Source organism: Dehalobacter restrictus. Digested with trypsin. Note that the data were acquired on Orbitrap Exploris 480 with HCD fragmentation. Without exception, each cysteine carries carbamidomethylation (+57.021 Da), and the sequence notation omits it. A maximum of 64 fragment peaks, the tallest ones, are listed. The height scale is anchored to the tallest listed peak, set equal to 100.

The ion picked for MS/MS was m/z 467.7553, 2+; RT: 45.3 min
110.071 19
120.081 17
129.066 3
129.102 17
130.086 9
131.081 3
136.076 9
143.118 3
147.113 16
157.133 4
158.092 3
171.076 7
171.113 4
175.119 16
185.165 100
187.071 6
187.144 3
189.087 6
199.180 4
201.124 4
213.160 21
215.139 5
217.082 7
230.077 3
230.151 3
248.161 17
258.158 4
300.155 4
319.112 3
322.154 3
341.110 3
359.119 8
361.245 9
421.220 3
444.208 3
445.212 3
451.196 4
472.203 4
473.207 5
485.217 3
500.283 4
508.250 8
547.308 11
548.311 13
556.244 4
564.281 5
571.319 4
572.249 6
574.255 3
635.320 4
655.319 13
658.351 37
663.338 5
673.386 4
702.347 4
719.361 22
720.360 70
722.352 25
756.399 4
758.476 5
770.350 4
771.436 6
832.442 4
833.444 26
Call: VLSAIEM[Oxidation]R, probability 99%
Modifications: oxidation on M7 | Precursor error: +0.7 ppm | Bond coverage: 6 of 7 | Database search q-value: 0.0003 | Organism: Dehalobacter restrictus | Measured neutral mass: 933.496 Da
Assigned peaks: 175.119 [y1], 322.154 [y2], 451.196 [y3], 564.281 [y4], 635.320 [y5], 722.352 [y6], 213.160 [b2], 158.092 [y1-NH3], 258.158 [y2-CH4SO], 500.283 [y4-CH4SO], 571.319 [y5-CH4SO], 658.351 [y6-CH4SO], 771.436 [y7-CH4SO], 185.165 [a2]